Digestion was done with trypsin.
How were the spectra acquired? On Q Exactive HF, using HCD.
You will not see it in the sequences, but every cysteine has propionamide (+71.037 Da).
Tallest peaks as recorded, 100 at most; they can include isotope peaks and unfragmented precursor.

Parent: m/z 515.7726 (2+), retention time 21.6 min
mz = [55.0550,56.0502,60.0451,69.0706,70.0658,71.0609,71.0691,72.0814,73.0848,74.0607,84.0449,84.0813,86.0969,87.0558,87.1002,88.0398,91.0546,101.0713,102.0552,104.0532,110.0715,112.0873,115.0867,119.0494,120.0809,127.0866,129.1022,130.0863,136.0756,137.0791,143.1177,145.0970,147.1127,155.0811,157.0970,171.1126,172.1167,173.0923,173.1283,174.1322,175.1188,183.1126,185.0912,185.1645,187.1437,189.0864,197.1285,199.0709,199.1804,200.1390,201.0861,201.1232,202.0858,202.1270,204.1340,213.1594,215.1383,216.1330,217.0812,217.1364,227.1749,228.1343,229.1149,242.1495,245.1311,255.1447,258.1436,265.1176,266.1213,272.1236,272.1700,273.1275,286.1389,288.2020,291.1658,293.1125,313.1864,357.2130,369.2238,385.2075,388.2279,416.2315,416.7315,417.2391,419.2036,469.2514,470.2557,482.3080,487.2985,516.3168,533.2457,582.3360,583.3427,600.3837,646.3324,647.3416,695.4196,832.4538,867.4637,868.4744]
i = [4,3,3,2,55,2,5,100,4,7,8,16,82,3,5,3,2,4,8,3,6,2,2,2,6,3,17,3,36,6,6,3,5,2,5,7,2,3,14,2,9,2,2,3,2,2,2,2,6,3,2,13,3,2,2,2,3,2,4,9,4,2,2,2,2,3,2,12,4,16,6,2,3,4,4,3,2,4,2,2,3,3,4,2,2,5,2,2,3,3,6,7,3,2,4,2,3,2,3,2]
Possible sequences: {"VGDLLNM(+15.99)PR": 0.99}
Chemical formula: C43H75N13O14S | Theoretical neutral mass: 1029.5277 Da | Precursor mass error: +2.8 ppm | Explained intensity: 57% | Bond coverage: 7 of 8 | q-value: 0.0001 | Precursor neutral mass: 1029.531 Da | Residues whose order the peaks leave open: V1-G2
Peak identities: 70.0658 = immonium P; 71.0691 = immonium P iso1; 72.0814 = immonium V; 73.0848 = immonium V iso1; 86.0969 = immonium L/I; 87.0558 = immonium N; 87.1002 = immonium L/I iso1; 88.0398 = immonium D; 104.0532 = immonium M; 112.0873 = immonium R-17; 129.1022 = a(2); 157.0970 = b(2); 175.1188 = y(1); 199.1804 = internal-LL-28; 200.1390 = internal-LN-28; 227.1749 = internal-LL; 228.1343 = internal-LN; 255.1447 = y(2)-17; 272.1236 = b(3); 272.1700 = y(2); 273.1275 = b(3) iso1; 286.1389 = internal-GDL; 357.2130 = a(4); 385.2075 = b(4); 419.2036 = y(3); 469.2514 = y(4)-64; 470.2557 = y(4)-64 iso1; 533.2457 = y(4); 582.3360 = y(5)-64; 583.3427 = y(5)-64 iso1; 646.3324 = y(5); 647.3416 = y(5) iso1; 695.4196 = y(6)-64; 867.4637 = y(8)-64; 868.4744 = y(8)-64 iso1